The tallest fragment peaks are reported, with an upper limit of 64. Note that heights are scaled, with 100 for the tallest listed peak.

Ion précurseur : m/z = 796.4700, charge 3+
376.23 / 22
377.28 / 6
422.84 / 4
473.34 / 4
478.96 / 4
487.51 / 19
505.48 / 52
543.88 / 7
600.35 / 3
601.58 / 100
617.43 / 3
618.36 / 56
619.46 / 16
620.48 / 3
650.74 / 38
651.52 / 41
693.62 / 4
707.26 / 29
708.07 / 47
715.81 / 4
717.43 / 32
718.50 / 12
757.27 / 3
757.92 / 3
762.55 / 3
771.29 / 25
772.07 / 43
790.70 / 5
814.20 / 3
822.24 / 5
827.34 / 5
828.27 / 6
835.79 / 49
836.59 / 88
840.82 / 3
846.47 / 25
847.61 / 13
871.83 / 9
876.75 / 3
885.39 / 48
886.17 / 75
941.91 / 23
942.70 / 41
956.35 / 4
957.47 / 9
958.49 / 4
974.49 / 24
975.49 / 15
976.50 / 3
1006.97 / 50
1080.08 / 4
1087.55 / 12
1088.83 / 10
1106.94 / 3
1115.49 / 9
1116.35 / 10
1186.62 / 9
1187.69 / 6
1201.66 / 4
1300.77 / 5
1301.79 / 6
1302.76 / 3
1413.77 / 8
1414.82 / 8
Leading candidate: (+229.16)-K(+229.16)QEEIDVIQEVLEK(+229.16) [99%]
Mods: a TMT 6/10/11-plex tag on the N-terminus, a TMT 6/10/11-plex tag on K1 and a TMT 6/10/11-plex tag on K14
Chemical formula: C98[13C]12H186N21[15N]3O33
Error: -1.9 ppm
Protein match: Midasin (MDN1, Q9NU22)
Taxon: Homo sapiens
Observed mass: 2386.388 Da
Ions assigned:
376.23 y1
377.28 y1 iso1
422.84 b3²⁺
487.51 b4²⁺
505.48 y2
543.88 b5²⁺
600.35 y3-H2O
601.58 b6²⁺
618.36 y3
619.46 y3 iso1
650.74 b7²⁺
651.52 y9²⁺
707.26 b8²⁺
708.07 y10²⁺
717.43 y4
718.50 y4 iso1
762.55 b9-H2O²⁺
771.29 b9²⁺
835.79 b10²⁺
846.47 y5
847.61 y5 iso1
885.39 b11²⁺
941.91 b12²⁺
957.47 y6-NH3
958.49 y6-NH3 iso1
974.49 y6
975.49 y6 iso1
1006.97 b13²⁺
1087.55 y7
1186.62 y8
1187.69 y8 iso1
1201.66 b6
1300.77 b7
1301.79 y9
1302.76 y9 iso1
1413.77 b8
1414.82 y10

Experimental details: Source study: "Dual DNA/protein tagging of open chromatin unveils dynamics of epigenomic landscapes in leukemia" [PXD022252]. Taxonomy: Homo sapiens. Sample conditions: material: nuclear lysate; extract: streptavidin enrichment of biotin-tagged chromatin proteins. For digestion, trypsin was used. Run on LTQ Orbitrap, fragmented with CID. Fragment masses are of low resolution, good to about 0.5 m/z.